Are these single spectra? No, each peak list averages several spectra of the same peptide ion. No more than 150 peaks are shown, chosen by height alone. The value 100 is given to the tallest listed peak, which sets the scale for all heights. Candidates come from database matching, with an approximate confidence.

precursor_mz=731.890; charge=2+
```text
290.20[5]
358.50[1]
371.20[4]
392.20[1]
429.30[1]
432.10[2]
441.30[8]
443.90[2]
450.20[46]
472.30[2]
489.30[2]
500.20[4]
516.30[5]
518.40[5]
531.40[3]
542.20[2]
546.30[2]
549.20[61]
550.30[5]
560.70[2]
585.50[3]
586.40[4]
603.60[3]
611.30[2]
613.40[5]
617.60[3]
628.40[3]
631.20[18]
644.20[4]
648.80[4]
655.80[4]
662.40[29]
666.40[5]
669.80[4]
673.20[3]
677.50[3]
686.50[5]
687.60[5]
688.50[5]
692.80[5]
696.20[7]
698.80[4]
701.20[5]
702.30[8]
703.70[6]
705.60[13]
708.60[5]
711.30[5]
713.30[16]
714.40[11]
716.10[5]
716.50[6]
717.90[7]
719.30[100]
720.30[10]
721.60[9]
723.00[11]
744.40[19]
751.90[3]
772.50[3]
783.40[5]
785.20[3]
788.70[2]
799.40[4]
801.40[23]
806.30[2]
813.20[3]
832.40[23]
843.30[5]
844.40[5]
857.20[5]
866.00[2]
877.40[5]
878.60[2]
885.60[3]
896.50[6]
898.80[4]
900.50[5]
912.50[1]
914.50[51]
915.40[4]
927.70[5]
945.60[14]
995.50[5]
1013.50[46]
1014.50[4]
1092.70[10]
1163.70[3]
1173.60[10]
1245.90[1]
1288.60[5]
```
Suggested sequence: DLAAFLLGIVC(cam)DR
Posterior probability: 99%
PTMs: carbamidomethylation on C11
Elemental formula: C65H107N17O19S
Theoretical neutral mass: 1461.7650 Da
Share of listed intensity explained: 67%
Bond coverage: 9 of 12
Protein: SAGA complex/transcription factor TFIID complex subunit Taf6 (taf6, O74462)
Residues: 306-318
Taxon: Schizosaccharomyces pombe
Residues whose order the peaks leave open: D1-A4
Assigned peaks: 290.20 y2, 371.20 b4, 432.10 y3-18, 450.20 y3, 500.20 b5-18, 549.20 y4, 550.30 y4 13C, 613.40 b6-18, 631.20 b6, 662.40 y5, 702.30 y6-17, 719.30 y6, 720.30 y6 13C, 723.00 prec-18^2+, 744.40 b7, 783.40 b8-18, 801.40 b8, 832.40 y7, 896.50 b9-18, 914.50 b9, 915.40 b9 13C, 945.60 y8, 995.50 b10-18, 1013.50 b10, 1014.50 b10 13C, 1092.70 y9, 1173.60 b11, 1288.60 b12

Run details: The sample is from Schizosaccharomyces pombe. Fragmentation by CID. Fragment masses are of low resolution, good to about 0.5 m/z.